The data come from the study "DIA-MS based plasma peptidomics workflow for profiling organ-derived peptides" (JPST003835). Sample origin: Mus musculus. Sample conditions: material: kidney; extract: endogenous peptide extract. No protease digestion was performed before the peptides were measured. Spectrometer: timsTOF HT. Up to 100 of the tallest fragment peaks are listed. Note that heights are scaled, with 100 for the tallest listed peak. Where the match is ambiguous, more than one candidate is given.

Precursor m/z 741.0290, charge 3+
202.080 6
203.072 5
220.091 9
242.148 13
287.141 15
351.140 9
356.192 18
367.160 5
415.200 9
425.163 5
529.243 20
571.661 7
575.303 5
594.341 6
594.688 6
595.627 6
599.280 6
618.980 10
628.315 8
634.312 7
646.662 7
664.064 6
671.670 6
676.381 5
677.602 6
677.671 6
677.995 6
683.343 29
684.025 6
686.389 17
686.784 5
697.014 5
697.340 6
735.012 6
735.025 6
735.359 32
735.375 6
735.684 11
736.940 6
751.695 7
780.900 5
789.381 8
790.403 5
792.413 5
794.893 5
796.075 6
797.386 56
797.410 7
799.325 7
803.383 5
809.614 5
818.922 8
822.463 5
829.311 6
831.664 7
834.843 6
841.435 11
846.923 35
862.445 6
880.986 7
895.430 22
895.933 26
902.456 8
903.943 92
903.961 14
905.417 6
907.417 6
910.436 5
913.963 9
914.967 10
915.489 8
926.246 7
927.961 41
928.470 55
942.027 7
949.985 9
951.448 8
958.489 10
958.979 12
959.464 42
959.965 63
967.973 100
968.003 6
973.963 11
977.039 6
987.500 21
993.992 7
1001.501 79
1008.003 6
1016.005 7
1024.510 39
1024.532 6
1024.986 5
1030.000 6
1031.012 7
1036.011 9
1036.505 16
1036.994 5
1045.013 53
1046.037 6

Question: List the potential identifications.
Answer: [Acetyl]-MIQNVGNHLRRGFASMFSN (0.99)

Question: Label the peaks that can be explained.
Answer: y2 +SN (220.09) | y3 +F (367.16) | y14^2 (797.39) | y15^2 +V (846.92) | y16^2 +N (903.94) | y17^2 +Q (967.97) | y18^2 +I (1024.51) | y18^3 (683.34) | b2 +[Acetyl]-MI (287.14) | b3 +Q (415.20) | b4 +N (529.24) | b5 +V (628.32) | b14^2 (818.92) | b15^2 +S (862.45) | b16^2 +M (927.96) | b17^2 +F (1001.50) | b18^2 +S (1045.01) | y2-H2O (202.08) | y11-H2O^2 (634.31) | y16-NH3^2 (895.43) | y17-H2O^2 (958.98) | y17-NH3^2 (959.46) | y18-NH3^2 (1016.01) | b18-H2O^2 (1036.01) | b18-NH3^2 (1036.51) | prec-H2O^3 (735.03) | prec-NH3^3 (735.36) | int IQ (242.15) | int IQN (356.19) | y16-NH3^2 iso1 (895.93) | b16^2 iso1 (928.47) | y17-NH3^2 iso1 (959.97)